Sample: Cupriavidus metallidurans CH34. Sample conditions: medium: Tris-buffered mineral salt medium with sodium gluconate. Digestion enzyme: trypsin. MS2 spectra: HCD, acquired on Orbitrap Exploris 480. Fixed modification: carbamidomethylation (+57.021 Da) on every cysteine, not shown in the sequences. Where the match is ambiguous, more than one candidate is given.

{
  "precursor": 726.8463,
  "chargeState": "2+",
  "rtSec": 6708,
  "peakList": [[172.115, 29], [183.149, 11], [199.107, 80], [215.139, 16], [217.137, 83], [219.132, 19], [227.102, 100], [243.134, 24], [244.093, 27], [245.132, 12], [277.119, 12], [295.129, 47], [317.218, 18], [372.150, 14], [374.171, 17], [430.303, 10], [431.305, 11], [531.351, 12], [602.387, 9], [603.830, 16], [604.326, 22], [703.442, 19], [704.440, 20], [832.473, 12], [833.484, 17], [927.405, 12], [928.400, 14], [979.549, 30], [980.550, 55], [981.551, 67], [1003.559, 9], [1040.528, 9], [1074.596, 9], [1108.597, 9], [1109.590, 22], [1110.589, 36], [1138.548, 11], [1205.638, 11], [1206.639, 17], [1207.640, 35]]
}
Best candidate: DQAGVSLSSAELFE, 90%
Modifications: none
Formula: C62H97N15O25
Monoisotopic mass: 1451.6780 Da
Explained intensity: 11%
Backbone bonds with an ion: 4 of 13
Measured neutral mass: 1451.678 Da
Ions assigned:
244.093 b2
277.119 y2-H2O
295.129 y2
372.150 b4
1138.548 y11
Likely co-fragmented peptide: MLPEFETATLGLK (2+, m/z 725.39): b2 245.132, y3 317.218, y4 430.303, y5 531.351, y6 602.387, y8 832.473, y9 979.549, y11 1205.638